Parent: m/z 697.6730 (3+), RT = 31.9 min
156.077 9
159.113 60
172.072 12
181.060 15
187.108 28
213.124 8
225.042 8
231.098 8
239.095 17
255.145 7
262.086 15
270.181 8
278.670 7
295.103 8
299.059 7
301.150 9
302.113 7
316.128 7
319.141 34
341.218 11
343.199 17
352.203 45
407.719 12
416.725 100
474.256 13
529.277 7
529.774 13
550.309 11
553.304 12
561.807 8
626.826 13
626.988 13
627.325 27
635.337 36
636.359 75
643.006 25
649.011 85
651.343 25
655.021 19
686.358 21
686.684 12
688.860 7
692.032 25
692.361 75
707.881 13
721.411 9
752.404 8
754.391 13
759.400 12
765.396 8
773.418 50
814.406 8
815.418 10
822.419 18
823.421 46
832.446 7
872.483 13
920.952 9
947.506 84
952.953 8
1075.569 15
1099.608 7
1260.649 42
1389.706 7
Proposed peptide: SVNM[+15.9949]NDLSDNLVHPRQHV (prob. 0.99)
Mods: oxidation on M4
Formula: C86H139N29O30S
Calculated monoisotopic mass: 2089.9963 Da
Precursor mass error: +0.4 ppm
Share of listed intensity explained: 25%
Backbone bonds with an ion: 11 of 17
Neutral mass: 2089.997 Da
Ion assignments: 159.11 -> a2 | 187.11 -> b2 | 255.15 -> y2 | 301.15 -> b3 | 550.31 -> y9 2+ | 636.36 -> y5 | 651.34 -> y11 2+ | 707.88 -> y12 2+ | 765.40 -> y13 2+ | 773.42 -> y6 | 822.42 -> y14 2+ | 872.48 -> y7 | 920.95 -> y16-CH4SO 2+ | 952.95 -> y16 2+ | 1099.61 -> y9

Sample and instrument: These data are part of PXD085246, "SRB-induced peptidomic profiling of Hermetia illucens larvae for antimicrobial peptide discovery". Source organism: Hermetia illucens. The peptides under study were measured in the absence of a protease digestion step. Instrument used: Q Exactive HF-X. Fragmentation used: HCD.